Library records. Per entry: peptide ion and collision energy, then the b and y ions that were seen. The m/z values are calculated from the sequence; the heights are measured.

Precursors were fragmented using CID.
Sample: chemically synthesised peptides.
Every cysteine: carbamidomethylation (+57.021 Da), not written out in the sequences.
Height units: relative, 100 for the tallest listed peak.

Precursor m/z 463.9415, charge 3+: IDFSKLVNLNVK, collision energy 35
147.113  1 y1
229.118  10 b2
237.158  1 y4++
246.181  2 y2
343.713  7 y6++
360.224  11 y3
376.187  5 b3
402.237  3 b7++
473.308  100 y4
507.819  5 y9++
515.800  5 b9++
572.822  45 b10++
581.353  43 y10++
587.351  4 y5
591.314  2 b5
622.356  2 b11++
638.867  17 y11++
686.420  4 y6
917.509  2 b8

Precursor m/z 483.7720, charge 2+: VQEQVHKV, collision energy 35
228.134  50 b2
246.181  44 y2
357.177  17 b3
370.208  5 y6++
383.240  32 y3
425.233  100 b7++
434.238  94 y7++
584.304  6 b5
610.367  15 y5
721.363  65 b6
739.410  93 y6
849.458  2 b7
867.468  5 y7

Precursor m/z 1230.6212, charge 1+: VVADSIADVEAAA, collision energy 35
585.324  4 b6
646.304  1 y7
656.361  5 b7
771.388  9 b8
870.457  22 b9
999.499  20 b10
1032.484  2 y11
1070.536  44 b11
1141.573  100 b12

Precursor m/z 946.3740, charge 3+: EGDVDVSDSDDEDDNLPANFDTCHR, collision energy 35
401.167  2 b4
475.201  1 y7++
510.719  1 y8++
516.194  3 b5
559.246  20 y9++
573.256  4 y4
615.262  7 b6
615.788  2 y10++
672.809  3 y11++
688.283  3 y5
702.294  2 b7
730.323  2 y12++
787.836  2 y13++
817.321  3 b8
835.352  3 y6
852.358  4 y14++
904.353  4 b9
909.871  5 y15++
967.385  3 y16++
1010.901  18 y17++
1019.380  1 b10
1020.432  3 y8
1068.414  22 y18++
1111.930  100 y19++
1117.484  10 y9
1134.407  2 b11
1161.464  25 y20++
1218.978  50 y21++
1268.512  8 y22++
1326.025  1 y23++
1344.611  1 y11
1378.476  1 b13
1703.708  3 y14
1720.630  3 b16

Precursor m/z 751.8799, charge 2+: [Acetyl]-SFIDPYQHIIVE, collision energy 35
247.129  20 y2
277.118  2 b2
390.202  6 b3
451.243  1 y7++
473.297  4 y4
499.769  2 y8++
505.229  5 b4
557.282  8 y9++
572.277  7 b9++
602.282  7 b5
610.356  3 y5
613.824  4 y10++
628.819  73 b10++
678.353  100 b11++
687.359  12 y11++
738.414  1 y6
893.404  1 b7
998.531  3 y8
1113.557  4 y9
1143.547  10 b9
1226.642  1 y10
1256.631  91 b10
1355.699  5 b11

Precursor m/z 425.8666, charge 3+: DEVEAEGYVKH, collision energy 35
156.077  2 y1
245.077  16 b2
302.166  2 y5++
344.145  3 b3
402.206  5 y7++
466.727  31 y8++
516.261  100 y9++
560.761  3 b10++

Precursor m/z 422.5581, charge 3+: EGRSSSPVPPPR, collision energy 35
233.642  64 y4++
272.172  2 y2
331.703  8 y6++
351.164  16 b7++
369.224  8 y3
400.698  89 b8++
449.225  4 b9++
466.277  100 y4
604.269  3 b6
800.390  18 b8